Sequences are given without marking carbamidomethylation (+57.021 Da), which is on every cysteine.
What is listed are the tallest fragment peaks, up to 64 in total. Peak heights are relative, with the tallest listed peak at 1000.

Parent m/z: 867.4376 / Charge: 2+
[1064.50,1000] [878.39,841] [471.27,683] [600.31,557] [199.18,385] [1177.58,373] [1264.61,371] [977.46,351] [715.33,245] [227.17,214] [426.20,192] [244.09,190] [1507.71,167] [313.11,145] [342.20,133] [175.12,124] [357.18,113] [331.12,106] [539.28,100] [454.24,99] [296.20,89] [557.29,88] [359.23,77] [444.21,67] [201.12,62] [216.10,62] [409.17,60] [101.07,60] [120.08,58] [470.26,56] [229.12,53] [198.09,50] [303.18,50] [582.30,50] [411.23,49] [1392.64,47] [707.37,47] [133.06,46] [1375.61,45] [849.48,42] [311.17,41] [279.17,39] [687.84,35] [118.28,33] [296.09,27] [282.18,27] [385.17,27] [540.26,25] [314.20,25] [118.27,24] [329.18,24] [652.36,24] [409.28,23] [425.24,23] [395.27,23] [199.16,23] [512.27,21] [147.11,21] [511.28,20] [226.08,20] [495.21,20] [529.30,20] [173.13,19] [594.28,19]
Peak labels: 101.07 (imm. Q) | 173.13 (internal-SL-CO) | 175.12 (y1) | 198.09 (internal-QS-H2O) | 199.18 (a2) | 201.12 (internal-SL) | 216.10 (internal-QS) | 227.17 (b2) | 229.12 (internal-LD) | 244.09 (internal-DQ) | 303.18 (y2) | 311.17 (internal-QSL-H2O) | 313.11 (internal-DQS-H2O) | 314.20 (a3) | 329.18 (internal-QSL) | 331.12 (internal-DQS) | 342.20 (b3) | 357.18 (internal-LDQ) | 426.20 (internal-EPAQ) | 444.21 (internal-LDQS) | 454.24 (y4-NH3) | 470.26 (b4) | 471.27 (y4) | 529.30 (a5) | 539.28 (b5-H2O) | 540.26 (b5-NH3) | 557.29 (b5) | 582.30 (y5-H2O) | 600.31 (y5) | 652.36 (b6-H2O) | 687.84 (y12-H2O(2+)) | 715.33 (y6) | 878.39 (y7) | 977.46 (y8) | 1064.50 (y9) | 1177.58 (y10) | 1264.61 (y11) | 1507.71 (y13)
Peptide: ILDQSLSVYDEPAQR
Reliability: confident, 99%
PTMs: none
Mass error: -1.5 ppm
Share of listed intensity explained: 88%
Backbone bonds with an ion: 12 of 14
Taxon: Dictyostelium discoideum
Order taken from the database: P12-A13

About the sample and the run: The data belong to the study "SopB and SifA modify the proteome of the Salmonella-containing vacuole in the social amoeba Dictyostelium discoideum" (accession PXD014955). The study covers Dictyostelium discoideum and Salmonella enterica subsp. enterica serovar Typhimurium str. 14028S. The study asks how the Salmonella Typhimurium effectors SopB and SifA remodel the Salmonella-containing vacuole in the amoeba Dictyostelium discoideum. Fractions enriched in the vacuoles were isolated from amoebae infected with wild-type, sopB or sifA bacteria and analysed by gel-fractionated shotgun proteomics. The sample: fraction: gel slice 3. The digest was prepared with trypsin. Which instrument and fragmentation? Q Exactive and HCD.